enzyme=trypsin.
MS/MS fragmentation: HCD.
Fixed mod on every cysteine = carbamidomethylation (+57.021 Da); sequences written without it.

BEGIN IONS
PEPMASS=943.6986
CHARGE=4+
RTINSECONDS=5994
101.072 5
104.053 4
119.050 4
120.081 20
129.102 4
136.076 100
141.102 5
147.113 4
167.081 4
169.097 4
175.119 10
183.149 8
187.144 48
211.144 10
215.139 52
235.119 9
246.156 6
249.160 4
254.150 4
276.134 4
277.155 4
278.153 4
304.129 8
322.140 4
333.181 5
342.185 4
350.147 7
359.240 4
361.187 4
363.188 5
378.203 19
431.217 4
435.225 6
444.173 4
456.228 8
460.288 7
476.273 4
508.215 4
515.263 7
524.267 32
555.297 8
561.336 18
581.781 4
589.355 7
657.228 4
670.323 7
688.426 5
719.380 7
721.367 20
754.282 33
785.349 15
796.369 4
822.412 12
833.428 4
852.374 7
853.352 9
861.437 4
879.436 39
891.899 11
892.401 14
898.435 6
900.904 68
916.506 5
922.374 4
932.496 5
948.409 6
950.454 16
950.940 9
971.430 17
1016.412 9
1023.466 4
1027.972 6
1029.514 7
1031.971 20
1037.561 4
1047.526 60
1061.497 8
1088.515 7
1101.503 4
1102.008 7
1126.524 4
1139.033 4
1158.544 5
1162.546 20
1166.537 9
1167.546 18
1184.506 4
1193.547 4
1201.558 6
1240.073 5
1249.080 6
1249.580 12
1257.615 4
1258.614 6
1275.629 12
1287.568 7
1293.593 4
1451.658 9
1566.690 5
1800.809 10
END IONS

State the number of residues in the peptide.
34 residues long.

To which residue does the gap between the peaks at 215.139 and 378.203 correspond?
Gap 163.064: tyrosine (Y), residue mass 163.063.

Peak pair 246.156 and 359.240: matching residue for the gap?
A gap of 113.084 fits leucine or isoleucine (L/I), residue mass 113.084.

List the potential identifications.
TLYPLMNVDDLYGTLYVPHDGTMDPAGTCTTLAR
Confidence: 99%
Other candidates: -

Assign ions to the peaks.
imm M = 104.053, imm Y = 136.076, internal PA-CO = 141.102, internal PA = 169.097, y1 = 175.119, internal PL-CO = 183.149, a2 = 187.144, internal PL = 211.144, b2 = 215.139, internal PH = 235.119, y2 = 246.156, internal LY-CO = 249.160, internal LY = 277.155, internal YGT-H2O = 304.129, internal YGT = 322.140, internal PLM = 342.185, internal PHD = 350.147, y3 = 359.240, y6++ = 361.187, b3 = 378.203, y8-H2O++ = 431.217, internal LYGT = 435.225, internal NVDD = 444.173, internal PLMN = 456.228, y4 = 460.288, internal PHDGT = 508.215, y10-H2O++ = 515.263, y10++ = 524.267, internal PLMNV = 555.297, y5 = 561.336, y11++ = 581.781, internal PLMNVD = 670.323, b6 = 719.380, y6 = 721.367, y7 = 822.412, b7 = 833.428, y16++ = 852.374, y8 = 879.436, y17-H2O++ = 891.899, y17-H2O++ 13C = 892.401, y17++ = 900.904, b8 = 932.496, y19-NH3++ = 1023.466, b9-H2O = 1029.514, y19++ = 1031.971, b9 = 1047.526, y20++ = 1088.515, y21++ = 1139.033, y22-H2O++ = 1158.544, b10 = 1162.546, y22++ = 1167.546, y23++ = 1249.080, y23++ 13C = 1249.580, b11-H2O = 1257.615, b11-NH3 = 1258.614, b11 = 1275.629, y12 = 1293.593, y14 = 1451.658, y15 = 1566.690, y17 = 1800.809

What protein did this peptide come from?
Sarcosine dehydrogenase, mitochondrial (SARDH, Q9UL12), residues 189 to 222.

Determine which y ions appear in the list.
y1, y2, y3, y4, y5, y6, y7, y8, y10, y11, y12, y14, y15, y16, y17, y19, y20, y21, y22 and y23.

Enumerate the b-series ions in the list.
b2, b3, b6, b7, b8, b9, b10 and b11.